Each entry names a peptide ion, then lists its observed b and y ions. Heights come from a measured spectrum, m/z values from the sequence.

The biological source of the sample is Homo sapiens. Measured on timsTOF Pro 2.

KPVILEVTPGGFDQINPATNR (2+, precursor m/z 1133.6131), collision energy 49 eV
* 558.299 = 100 <y5>
* 672.342 = 26 <y6>
* 680.434 = 52 <b6>
* 779.503 = 72 <b7>
* 880.550 = 45 <b8>
* 1028.512 = 37 <y9>
* 1386.676 = 32 <y13>

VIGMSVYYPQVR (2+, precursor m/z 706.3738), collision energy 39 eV
* 213.160 = 48 <b2>
* 499.299 = 60 <y4>
* 587.322 = 35 <b6>
* 662.362 = 84 <y5>
* 825.425 = 60 <y6>
* 924.494 = 100 <y7>
* 1011.526 = 32 <y8>
* 1199.588 = 56 <y10>

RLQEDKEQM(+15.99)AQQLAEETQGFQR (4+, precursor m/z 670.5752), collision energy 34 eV
* 433.212 = 34 <y7++>
* 507.267 = 29 <y4>
* 635.326 = 26 <y5>
* 642.321 = 13 <b5>
* 687.328 = 100 <b11++>
* 736.374 = 29 <y6>
* 751.357 = 57 <b12++>
* 807.899 = 36 <b13++>
* 907.939 = 42 <b15++>
* 1065.496 = 25 <y9>

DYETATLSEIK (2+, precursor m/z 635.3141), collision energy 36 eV
* 260.197 = 17 <y2>
* 279.098 = 64 <b2>
* 389.239 = 29 <y3>
* 408.140 = 42 <b3>
* 476.271 = 32 <y4>
* 509.188 = 56 <b4>
* 580.225 = 44 <b5>
* 589.356 = 65 <y5>
* 681.273 = 14 <b6>
* 690.403 = 31 <y6>
* 761.440 = 75 <y7>
* 794.357 = 22 <b7>
* 862.488 = 100 <y8>
* 991.531 = 68 <y9>

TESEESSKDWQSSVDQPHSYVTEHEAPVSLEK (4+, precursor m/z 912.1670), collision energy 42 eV
* 318.130 = 7 <b3>
* 476.271 = 33 <y4>
* 569.791 = 57 <y10++>
* 575.340 = 29 <y5>
* 576.215 = 62 <b5>
* 672.393 = 60 <y6>
* 743.430 = 73 <y7>
* 872.472 = 57 <y8>
* 911.952 = 52 <y16++>
* 1033.495 = 100 <y18++>
* 1083.029 = 64 <y19++>
* 1126.545 = 56 <y20++>
* 1170.061 = 30 <y21++>
* 1179.480 = 46 <b10>
* 1501.753 = 15 <y13>

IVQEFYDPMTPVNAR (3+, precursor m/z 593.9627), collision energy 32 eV
* 246.156 = 4 <y2>
* 278.664 = 54 <y5++>
* 360.199 = 25 <y3>
* 443.234 = 48 <y8++>
* 459.267 = 43 <y4>
* 470.261 = 51 <b4>
* 556.320 = 82 <y5>
* 582.279 = 42 <y10++>
* 617.329 = 33 <b5>
* 657.368 = 100 <y6>
* 780.393 = 31 <b6>
* 788.408 = 60 <y7>
* 885.461 = 58 <y8>
* 895.420 = 59 <b7>
* 992.472 = 36 <b8>
* 1000.488 = 11 <y9>
* 1163.551 = 19 <y10>
* 1224.561 = 10 <b10>

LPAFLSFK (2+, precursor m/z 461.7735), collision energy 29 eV
* 211.144 = 100 <b2>
* 294.181 = 65 <y2>
* 381.213 = 67 <y3>
* 494.297 = 54 <y4>
* 629.366 = 7 <b6>
* 641.366 = 37 <y5>
* 712.403 = 7 <y6>
* 809.456 = 32 <y7>

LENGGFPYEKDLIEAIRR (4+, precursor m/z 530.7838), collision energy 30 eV
* 435.780 = 63 <y7++>
* 493.293 = 48 <y8++>
* 557.341 = 52 <y9++>
* 621.862 = 50 <y10++>
* 625.788 = 5 <b11++>
* 703.394 = 48 <y11++>
* 751.920 = 100 <y12++>
* 825.454 = 43 <y13++>
* 853.965 = 29 <y14++>
* 870.552 = 64 <y7>
* 882.476 = 59 <y15++>
* 985.579 = 54 <y8>
* 1113.674 = 30 <y9>

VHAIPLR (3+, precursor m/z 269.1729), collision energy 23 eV
* 237.135 = 100 <b2>
* 288.203 = 63 <y2>
* 308.172 = 71 <b3>
* 385.256 = 71 <y3>
* 421.256 = 66 <b4>
* 498.340 = 57 <y4>
* 569.377 = 30 <y5>

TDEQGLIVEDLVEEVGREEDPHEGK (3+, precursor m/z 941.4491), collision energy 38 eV
* 474.183 = 47 <b4>
* 531.205 = 64 <b5>
* 567.289 = 87 <y5>
* 644.289 = 91 <b6>
* 682.315 = 32 <y6>
* 691.321 = 78 <y12++>
* 757.373 = 79 <b7>
* 805.376 = 100 <y14++>
* 856.441 = 66 <b8>
* 919.432 = 89 <y16++>
* 983.953 = 90 <y17++>
* 1033.487 = 86 <y18++>
* 1090.029 = 74 <y19++>
* 1128.529 = 83 <b20++>
* 1146.571 = 54 <y20++>
* 1175.082 = 72 <y21++>
* 1213.595 = 22 <b11>
* 1239.111 = 45 <y22++>
* 1245.585 = 45 <b22++>
* 1570.748 = 45 <b14>